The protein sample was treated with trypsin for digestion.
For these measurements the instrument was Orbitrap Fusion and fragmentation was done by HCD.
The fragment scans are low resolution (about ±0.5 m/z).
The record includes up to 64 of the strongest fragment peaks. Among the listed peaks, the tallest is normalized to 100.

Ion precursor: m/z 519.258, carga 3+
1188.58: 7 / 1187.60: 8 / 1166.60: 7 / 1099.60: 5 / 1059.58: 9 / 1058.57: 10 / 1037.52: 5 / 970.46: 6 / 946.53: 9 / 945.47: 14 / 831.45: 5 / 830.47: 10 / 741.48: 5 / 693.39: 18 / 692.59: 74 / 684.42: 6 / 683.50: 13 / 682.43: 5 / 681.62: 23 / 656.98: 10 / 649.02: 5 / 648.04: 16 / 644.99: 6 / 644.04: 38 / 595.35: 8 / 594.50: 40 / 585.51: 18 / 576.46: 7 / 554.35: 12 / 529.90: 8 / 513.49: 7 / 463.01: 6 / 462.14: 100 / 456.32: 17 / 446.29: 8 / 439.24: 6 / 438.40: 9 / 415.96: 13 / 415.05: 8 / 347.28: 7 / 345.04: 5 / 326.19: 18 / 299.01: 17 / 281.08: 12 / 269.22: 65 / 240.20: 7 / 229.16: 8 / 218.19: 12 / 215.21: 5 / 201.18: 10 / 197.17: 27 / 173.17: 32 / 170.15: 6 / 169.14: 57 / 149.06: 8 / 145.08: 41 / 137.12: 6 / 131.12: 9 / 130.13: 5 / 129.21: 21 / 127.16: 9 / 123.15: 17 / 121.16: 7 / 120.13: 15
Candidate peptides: unknown